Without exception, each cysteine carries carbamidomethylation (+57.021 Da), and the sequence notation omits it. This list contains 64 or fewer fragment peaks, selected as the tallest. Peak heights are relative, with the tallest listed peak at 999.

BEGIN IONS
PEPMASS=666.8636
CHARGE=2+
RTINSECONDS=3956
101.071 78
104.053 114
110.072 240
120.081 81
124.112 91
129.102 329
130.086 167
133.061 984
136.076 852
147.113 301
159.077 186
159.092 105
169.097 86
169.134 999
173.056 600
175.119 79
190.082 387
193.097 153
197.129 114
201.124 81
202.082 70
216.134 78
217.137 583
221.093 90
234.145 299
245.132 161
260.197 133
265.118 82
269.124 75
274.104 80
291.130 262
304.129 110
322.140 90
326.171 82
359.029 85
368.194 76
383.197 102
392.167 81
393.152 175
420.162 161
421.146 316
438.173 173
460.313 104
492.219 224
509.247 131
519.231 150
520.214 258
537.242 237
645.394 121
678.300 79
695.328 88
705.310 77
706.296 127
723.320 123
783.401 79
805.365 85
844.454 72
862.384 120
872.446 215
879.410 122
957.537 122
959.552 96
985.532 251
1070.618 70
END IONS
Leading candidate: LMESNINATVIK
Certainty: 90%
Chemical formula: C57H101N15O19S
Theoretical neutral mass: 1331.7119 Da
Precursor mass error: +0.6 ppm
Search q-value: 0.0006
Observed mass: 1331.713 Da
Residues the ladder does not order: L1-M2, S4-I6, N7-A8, T9-V10
Peak annotations: 147.113 (y1+), 260.197 (y2+), 460.313 (y4+), 645.394 (y6+), 959.552 (y9+), 245.132 (b2+), 129.102 (y1-H2O+), 130.086 (y1-NH3+), 217.137 (a2+), 104.053 (M immonium)

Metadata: The biological material was derived from Staphylococcus aureus. Cells were lysed with lysostaphin and deoxycholate, reduced with TCEP, alkylated with chloroacetamide, precipitated with chloroform-methanol, digested with trypsin and desalted on C18. Analysis was by nanoLC reversed-phase C18 on a Q Exactive HF-X with nano-ESI. Conditions of this sample: strain: SA191REV (sequence type 239); material: cells; medium: LB. Digest: trypsin.